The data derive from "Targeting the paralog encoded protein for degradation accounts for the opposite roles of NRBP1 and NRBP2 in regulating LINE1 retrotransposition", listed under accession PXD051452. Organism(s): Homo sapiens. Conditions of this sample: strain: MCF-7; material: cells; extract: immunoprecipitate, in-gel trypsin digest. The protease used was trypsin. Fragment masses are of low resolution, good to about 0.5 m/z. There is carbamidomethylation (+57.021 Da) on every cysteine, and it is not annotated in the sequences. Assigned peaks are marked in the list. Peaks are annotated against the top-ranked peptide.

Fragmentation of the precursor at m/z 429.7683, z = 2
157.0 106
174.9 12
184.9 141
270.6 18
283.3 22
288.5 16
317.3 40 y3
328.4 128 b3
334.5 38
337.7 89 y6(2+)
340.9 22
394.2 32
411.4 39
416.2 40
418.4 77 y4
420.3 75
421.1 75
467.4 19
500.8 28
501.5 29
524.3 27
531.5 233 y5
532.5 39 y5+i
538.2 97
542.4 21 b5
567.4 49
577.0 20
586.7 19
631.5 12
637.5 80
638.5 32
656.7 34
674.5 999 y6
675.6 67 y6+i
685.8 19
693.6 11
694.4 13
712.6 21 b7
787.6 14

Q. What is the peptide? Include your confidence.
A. ALE[+14.0157]LTGLK
Certainty: very likely

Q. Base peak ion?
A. The peak at m/z 674.5 is y6: the last 6 residues (ELTGLK), charge 1+.